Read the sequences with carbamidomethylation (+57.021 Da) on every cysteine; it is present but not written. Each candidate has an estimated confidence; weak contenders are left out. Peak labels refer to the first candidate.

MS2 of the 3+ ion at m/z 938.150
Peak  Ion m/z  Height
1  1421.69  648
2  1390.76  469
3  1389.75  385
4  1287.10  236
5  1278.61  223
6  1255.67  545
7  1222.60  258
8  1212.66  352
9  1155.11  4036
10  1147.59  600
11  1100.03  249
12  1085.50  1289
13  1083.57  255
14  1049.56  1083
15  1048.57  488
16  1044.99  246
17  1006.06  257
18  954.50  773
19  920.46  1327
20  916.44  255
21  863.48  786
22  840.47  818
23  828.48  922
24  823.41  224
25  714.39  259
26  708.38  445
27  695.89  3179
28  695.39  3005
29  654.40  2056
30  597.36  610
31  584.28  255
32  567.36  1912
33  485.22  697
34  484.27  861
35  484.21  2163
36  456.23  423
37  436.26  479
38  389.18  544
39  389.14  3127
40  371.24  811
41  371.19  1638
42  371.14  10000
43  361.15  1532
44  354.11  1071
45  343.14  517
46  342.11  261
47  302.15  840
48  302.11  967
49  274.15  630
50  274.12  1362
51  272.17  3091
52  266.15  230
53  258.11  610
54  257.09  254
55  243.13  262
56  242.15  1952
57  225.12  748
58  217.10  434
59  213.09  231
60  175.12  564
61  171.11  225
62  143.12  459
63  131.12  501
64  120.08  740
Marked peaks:
* 175.12 = y1
* 272.17 = y2
* 371.24 = y3
* 567.36 = y5
* 654.40 = y6
* 840.47 = y7
* 954.50 = y8
* 1389.75 = y12
* 695.39 = y12++
* 863.48 = y16++
* 1155.11 = y22++
* 584.28 = b5-NH3
* 266.15 = internal-PPA
* 436.26 = internal-PPLQ
* 120.08 = immonium F
* 695.89 = y12++ iso1
* 1390.76 = y12 iso1
Possible identities:
1. (+42.01)-NFSLPDSGARPPAAPPLQNWSPVVPR | 90%
Matched intensity: 35%
Bond coverage: 10 of 25
Taxon: Homo sapiens
Measured neutral mass: 2811.428 Da
Stretches of unproven order: N1-L4, P5-R10, P11-A14, P15-Q18, P22-V23

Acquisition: The sample was obtained from Homo sapiens. Digestion enzyme: trypsin. The method of fragmentation was HCD.